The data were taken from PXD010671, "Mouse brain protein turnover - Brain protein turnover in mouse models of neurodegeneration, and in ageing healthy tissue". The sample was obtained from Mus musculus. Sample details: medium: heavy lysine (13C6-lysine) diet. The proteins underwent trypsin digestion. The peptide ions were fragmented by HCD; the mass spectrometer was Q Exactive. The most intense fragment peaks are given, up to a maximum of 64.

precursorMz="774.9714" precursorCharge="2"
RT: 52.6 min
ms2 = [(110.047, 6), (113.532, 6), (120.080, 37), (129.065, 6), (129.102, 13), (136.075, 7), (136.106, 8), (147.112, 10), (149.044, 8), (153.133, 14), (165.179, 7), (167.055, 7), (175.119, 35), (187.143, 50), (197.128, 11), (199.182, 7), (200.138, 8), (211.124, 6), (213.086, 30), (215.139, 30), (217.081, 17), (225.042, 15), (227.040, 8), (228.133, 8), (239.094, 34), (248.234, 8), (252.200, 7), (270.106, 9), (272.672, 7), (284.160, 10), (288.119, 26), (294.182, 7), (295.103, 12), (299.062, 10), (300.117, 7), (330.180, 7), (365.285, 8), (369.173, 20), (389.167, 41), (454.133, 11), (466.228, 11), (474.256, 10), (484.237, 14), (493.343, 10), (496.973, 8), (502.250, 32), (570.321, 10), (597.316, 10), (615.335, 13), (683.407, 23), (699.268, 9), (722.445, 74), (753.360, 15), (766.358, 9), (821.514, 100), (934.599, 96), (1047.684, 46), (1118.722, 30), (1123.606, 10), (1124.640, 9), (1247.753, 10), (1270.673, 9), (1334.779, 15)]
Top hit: ITSEALLVTQQLVK[+6.0201] - 99%
Mods: a heavy SILAC label on K14
Molecular formula: C63[13C]6H123N17O22
Bond coverage: 11 of 13
Observed mass: 1547.928 Da
Fragment matches:
- 136.106: y1-17
- 153.133: y1
- 187.143: a2
- 197.128: b2-18
- 215.139: b2
- 217.081: int. SE
- 252.200: y2
- 270.106: int. SEA-18
- 284.160: b3-18
- 288.119: int. SEA
- 365.285: y3
- 389.167: int. TSEA
- 474.256: a5
- 484.237: b5-18
- 493.343: y4
- 502.250: b5
- 615.335: b6
- 722.445: y6
- 821.514: y7
- 934.599: y8
- 1047.684: y9
- 1118.722: y10
- 1247.753: y11